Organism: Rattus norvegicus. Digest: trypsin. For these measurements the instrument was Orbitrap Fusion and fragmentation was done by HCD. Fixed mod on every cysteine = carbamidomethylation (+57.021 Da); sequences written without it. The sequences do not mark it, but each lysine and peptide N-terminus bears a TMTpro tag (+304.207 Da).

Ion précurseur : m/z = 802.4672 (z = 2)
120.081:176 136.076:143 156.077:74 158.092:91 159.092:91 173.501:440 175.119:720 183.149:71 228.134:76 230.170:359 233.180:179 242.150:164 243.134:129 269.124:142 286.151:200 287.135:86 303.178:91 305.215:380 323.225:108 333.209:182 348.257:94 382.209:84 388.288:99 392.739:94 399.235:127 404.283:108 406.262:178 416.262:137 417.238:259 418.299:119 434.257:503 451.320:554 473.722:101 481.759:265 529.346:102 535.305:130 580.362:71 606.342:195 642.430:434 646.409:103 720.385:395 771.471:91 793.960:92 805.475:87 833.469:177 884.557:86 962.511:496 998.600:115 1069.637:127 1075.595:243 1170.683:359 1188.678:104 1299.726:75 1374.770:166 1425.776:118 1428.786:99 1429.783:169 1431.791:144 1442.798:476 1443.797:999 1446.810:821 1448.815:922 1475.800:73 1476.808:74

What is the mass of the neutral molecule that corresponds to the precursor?
1602.920 Da. Working: subtract the proton mass 1.00728 from the m/z, then multiply by 2.

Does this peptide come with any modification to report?
The answer is no.

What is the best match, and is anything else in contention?
  ETANLELLLQR 99%

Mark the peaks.
158.092 y1-NH3, 175.119 y1, 269.124 internal TAN-H2O, 286.151 y2-NH3, 287.135 internal TAN, 303.178 y2, 305.215 whole tag, 399.235 y3-NH3, 406.262 a1, 416.262 y3, 434.257 b1, 529.346 y4, 535.305 b2, 606.342 b3, 642.430 y5, 720.385 b4, 771.471 y6, 793.960 precursor-NH3++, 805.475 a5, 833.469 b5, 884.557 y7, 962.511 b6, 998.600 y8, 1069.637 y9, 1075.595 b7, 1170.683 y10, 1188.678 b8